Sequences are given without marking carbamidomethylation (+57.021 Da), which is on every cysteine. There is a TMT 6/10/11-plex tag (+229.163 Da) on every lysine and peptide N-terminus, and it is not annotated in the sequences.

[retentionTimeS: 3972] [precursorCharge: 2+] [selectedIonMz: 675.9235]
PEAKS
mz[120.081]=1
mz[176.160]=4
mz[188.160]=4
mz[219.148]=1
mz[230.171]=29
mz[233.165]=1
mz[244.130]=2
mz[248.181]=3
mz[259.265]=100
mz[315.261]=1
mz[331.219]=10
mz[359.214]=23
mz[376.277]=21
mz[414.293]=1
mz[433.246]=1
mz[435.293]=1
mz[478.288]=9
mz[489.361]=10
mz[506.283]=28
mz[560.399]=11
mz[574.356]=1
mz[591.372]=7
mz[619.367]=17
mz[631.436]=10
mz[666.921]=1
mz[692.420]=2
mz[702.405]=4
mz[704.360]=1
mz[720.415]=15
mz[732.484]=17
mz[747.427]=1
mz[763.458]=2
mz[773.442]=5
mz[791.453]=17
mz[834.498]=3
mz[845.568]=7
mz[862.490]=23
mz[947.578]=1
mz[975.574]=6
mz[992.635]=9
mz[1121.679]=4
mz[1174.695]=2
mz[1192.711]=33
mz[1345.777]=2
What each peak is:
| m/z | ion |
|---|---|
| 120.081 | imm. F |
| 230.171 | tag ion |
| 244.130 | internal TAA |
| 331.219 | a1 |
| 359.214 | b1 |
| 376.277 | y1 |
| 433.246 | internal FITA |
| 478.288 | a2 |
| 489.361 | y2 |
| 506.283 | b2 |
| 560.399 | y3 |
| 591.372 | a3 |
| 619.367 | b3 |
| 631.436 | y4 |
| 666.921 | precursor-H2O++ |
| 692.420 | a4 |
| 702.405 | b4-H2O |
| 720.415 | b4 |
| 732.484 | y5 |
| 763.458 | a5 |
| 773.442 | b5-H2O |
| 791.453 | b5 |
| 834.498 | a6 |
| 845.568 | y6 |
| 862.490 | b6 |
| 947.578 | a7 |
| 975.574 | b7 |
| 992.635 | y7 |
Top hit: EFITAAIK
Probability: 0.99
Other possibilities: none close
Mods: only the fixed ones | Theoretical neutral mass: 1349.8324 Da | Error: +0.0 ppm | Explained intensity: 64% | Backbone bonds with an ion: 7 of 7 | Species: Bacillus subtilis | Precursor neutral mass: 1349.832 Da | Order not shown by the fragments: none

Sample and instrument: Taxon: Bacillus subtilis PY79. Sample details: strain: PY79; material: mature spores; extract: high pH reversed-phase peptide fraction; fraction: 6. Digestion enzyme: trypsin. Acquired on Orbitrap Fusion.